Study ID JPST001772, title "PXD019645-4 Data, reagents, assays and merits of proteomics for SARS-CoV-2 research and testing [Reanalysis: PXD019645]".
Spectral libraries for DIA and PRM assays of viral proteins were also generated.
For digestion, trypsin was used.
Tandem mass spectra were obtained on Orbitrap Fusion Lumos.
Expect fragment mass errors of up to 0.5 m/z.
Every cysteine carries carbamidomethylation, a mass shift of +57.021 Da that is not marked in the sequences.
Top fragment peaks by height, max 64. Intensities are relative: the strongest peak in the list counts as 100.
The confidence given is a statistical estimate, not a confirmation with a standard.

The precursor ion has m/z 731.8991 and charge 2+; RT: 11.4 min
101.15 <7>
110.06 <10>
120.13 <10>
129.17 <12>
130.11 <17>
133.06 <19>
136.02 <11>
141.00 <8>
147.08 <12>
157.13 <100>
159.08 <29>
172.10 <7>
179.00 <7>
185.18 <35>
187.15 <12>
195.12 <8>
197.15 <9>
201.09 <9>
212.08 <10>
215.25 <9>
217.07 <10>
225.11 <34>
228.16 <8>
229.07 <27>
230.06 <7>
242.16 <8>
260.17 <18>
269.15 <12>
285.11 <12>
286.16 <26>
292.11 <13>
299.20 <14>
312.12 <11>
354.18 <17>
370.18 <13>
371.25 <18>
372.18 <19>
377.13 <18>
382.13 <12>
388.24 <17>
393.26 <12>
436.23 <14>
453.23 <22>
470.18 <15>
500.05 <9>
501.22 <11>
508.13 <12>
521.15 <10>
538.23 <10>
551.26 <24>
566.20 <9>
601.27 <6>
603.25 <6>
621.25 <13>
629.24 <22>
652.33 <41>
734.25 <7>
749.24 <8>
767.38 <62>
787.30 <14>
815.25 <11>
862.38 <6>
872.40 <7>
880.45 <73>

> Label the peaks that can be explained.
  147.08 y_1+ +K
  260.17 y_2+ +L
  388.24 y_3+ +Q
  551.26 y_4+ +Y
  652.33 y_5+ +T
  767.38 y_6+ +D
  880.45 y_7+ +L
  185.18 b_2+ +AI
  299.20 b_3+ +N
  470.18 b_5+ +NG
  129.17 y_1-H2O+
  130.11 y_1-NH3+
  242.16 y_2-H2O+
  370.18 y_3-H2O+
  371.25 y_3-NH3+
  749.24 y_6-H2O+
  862.38 y_7-H2O+
  453.23 b_5-NH3+
  566.20 b_6-NH3+
  157.13 a_2+
  136.02 Y immonium

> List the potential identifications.
1) AINNGLLDTYQLK	0.99

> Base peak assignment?
m/z 157.13 = a_2+; the first 2 residues (AI), charge 1+, minus CO.